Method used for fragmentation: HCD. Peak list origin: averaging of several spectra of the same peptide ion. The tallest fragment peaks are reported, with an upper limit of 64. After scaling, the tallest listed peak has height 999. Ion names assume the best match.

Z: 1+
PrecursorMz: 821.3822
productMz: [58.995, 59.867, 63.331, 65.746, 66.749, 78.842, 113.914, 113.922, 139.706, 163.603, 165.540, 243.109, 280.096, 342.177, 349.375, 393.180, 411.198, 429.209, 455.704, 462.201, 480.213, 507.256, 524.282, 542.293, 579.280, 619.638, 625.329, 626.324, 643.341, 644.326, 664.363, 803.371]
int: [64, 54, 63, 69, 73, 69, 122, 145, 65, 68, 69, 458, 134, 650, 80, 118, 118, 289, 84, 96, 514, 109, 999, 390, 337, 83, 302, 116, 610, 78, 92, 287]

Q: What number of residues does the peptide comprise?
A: 7 amino acid residues.

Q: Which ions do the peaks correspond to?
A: b5-H2O+ (524.282) | b3+ (342.177) | b6+ (643.341) | y4+ (480.213) | b2+ (243.109) | b5+ (542.293) | y5+ (579.280) | b6-H2O+ (625.329) | b4+ (429.209) | precursor-H2O+ (803.371) | y2+ (280.096) | y3+ (393.180) | b4-H2O+ (411.198) | b6-H2O+ 13C (626.324) | y4-H2O+ (462.201)

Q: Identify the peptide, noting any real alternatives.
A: {"NQVSLTC(+57.02)": "99%"}

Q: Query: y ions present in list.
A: y2, y3, y4 and y5.

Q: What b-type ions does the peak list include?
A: b2, b3, b4, b5 and b6.